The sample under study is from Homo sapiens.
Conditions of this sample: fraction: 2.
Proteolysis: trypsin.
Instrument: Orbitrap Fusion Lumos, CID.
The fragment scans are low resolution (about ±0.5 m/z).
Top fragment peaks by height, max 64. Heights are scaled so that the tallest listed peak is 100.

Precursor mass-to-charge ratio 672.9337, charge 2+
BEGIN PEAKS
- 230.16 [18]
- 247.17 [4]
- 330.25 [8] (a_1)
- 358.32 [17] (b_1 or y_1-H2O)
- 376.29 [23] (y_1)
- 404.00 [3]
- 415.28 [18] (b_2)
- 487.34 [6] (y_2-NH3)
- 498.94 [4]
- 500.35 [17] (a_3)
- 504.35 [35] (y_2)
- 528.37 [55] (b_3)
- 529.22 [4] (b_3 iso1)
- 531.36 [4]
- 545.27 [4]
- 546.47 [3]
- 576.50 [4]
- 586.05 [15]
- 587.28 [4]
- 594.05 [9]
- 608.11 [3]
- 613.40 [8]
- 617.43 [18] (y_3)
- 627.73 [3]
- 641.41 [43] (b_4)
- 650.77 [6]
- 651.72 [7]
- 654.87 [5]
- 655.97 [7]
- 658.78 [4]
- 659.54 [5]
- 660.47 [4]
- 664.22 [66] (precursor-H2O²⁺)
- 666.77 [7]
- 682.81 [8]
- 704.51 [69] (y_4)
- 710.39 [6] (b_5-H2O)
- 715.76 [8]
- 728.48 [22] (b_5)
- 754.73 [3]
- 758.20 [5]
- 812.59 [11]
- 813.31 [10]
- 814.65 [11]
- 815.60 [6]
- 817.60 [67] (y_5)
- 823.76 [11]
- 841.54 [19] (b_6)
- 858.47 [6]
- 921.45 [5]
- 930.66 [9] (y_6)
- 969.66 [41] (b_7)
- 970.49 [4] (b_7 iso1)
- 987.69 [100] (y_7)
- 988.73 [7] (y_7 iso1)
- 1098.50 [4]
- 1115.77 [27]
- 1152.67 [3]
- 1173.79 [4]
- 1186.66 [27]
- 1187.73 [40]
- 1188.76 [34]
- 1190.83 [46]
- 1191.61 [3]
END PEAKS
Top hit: [+229.1629]-QGLLSLQK[+229.1629] (0.99)
Modifications: a TMT 6/10/11-plex tag on the N-terminus and a TMT 6/10/11-plex tag on K8
Molecular formula: C55[13C]8H111N13[15N]2O16
Intensity explained: 62%
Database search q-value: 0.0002
Protein match: Gamma-tubulin complex component 2 (TUBGCP2, Q9BSJ2)
Measured neutral mass: 1343.853 Da
Residues the ladder does not order: none